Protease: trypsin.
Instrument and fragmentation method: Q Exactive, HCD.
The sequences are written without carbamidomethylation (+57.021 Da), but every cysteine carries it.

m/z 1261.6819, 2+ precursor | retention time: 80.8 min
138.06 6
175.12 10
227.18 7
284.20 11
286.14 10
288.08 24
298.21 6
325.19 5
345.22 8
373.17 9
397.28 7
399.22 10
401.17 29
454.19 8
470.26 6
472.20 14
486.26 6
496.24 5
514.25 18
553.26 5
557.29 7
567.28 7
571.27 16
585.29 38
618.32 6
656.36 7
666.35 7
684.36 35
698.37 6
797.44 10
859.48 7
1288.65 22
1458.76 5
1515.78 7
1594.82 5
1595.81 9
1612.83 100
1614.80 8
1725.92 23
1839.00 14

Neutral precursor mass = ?
The value is 2521.349 Da, the product of (m/z − 1.00728) and 2.

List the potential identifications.
DGDLIAVILPGGLPNSSTLAGSEAVR
Assignment confidence: 0.99

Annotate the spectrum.
175.12 [y1] | 345.22 [y3] | 618.32 [y6] | 1288.65 [y13] | 1458.76 [y15] | 1515.78 [y16] | 1612.83 [y17] | 1725.92 [y18] | 1839.00 [y19] | 288.08 [b3] | 401.17 [b4] | 514.25 [b5] | 585.29 [b6] | 684.36 [b7] | 797.44 [b8] | 1594.82 [y17-H2O] | 1595.81 [y17-NH3] | 496.24 [b5-H2O] | 567.28 [b6-H2O] | 666.35 [b7-H2O] | 373.17 [a4] | 486.26 [a5] | 557.29 [a6] | 656.36 [a7] | 227.18 [internal LI] | 284.20 [internal IAV] | 286.14 [internal GDL] | 298.21 [internal LIA] | 325.19 [internal LPN] | 397.28 [internal LIAV] | 399.22 [internal GDLI]

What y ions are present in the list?
y1, y3, y6, y13, y15, y16, y17, y18 and y19.

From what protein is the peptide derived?
DJ-1 family protein (TDE_2500, Q73JT5), residues 62 to 87.

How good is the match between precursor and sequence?
The calculated value is m/z 1261.6767, and the resulting error is +4.1 ppm.